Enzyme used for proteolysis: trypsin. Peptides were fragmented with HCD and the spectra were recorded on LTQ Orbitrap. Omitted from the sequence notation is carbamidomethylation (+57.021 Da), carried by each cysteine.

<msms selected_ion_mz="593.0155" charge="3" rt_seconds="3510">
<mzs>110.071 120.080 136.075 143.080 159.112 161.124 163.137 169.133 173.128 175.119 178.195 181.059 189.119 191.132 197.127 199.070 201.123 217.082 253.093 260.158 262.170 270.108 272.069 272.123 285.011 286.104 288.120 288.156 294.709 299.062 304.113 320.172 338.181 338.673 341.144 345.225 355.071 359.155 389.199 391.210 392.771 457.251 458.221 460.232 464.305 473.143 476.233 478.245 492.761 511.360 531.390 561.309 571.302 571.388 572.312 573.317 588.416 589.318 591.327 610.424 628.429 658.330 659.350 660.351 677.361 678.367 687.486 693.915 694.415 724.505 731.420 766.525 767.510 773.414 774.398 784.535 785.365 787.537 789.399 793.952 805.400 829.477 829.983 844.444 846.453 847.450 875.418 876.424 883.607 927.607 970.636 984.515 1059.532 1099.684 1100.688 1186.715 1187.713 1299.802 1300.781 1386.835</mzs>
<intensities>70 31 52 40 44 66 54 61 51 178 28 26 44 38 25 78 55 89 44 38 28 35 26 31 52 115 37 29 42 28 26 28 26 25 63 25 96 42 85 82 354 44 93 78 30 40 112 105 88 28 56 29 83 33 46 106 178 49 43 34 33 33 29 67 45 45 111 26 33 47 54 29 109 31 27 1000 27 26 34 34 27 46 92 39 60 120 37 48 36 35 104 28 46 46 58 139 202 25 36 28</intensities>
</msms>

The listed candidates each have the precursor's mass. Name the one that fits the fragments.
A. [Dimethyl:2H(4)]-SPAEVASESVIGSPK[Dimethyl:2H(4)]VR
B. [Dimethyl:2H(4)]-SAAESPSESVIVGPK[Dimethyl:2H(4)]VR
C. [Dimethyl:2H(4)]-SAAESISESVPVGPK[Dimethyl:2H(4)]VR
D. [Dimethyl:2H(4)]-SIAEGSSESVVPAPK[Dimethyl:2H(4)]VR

Candidate C: [Dimethyl:2H(4)]-SAAESISESVPVGPK[Dimethyl:2H(4)]VR. Matched b and y ions stand at 3 for A, 14 for B, 22 for C and 3 for D.

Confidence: 90%
Annotation:
175.119: y1+
531.390: y4+
588.416: y5+
294.709: y5++
687.486: y6+
784.535: y7+
392.771: y7++
883.607: y8+
970.636: y9+
1099.684: y10+
1186.715: y11+
1299.802: y12+
1386.835: y13+
693.915: y13++
793.952: y15++
829.477: y16++
191.132: b2+
262.170: b3+
391.210: b4+
478.245: b5+
591.327: b6+
678.367: b7+
571.388: y5-NH3+
767.510: y7-NH3+
460.232: b5-H2O+
573.317: b6-H2O+
660.351: b7-H2O+
789.399: b8-H2O+
876.424: b9-H2O+
163.137: a2+
143.080: int. AA
169.133: int. VP-CO
173.128: int. SI-CO
197.127: int. VP
199.070: int. ES-H2O
201.123: int. SI
217.082: int. ES
270.108: int. AES-H2O
272.123: int. AAE
286.104: int. SES-H2O
288.120: int. AES
288.156: int. SIS
304.113: int. SES
359.155: int. AAES
610.424: int. PVGPK[Dimethyl:2H(4)]V
694.415: y13++ 13C
1100.688: y10+ 13C
1187.713: y11+ 13C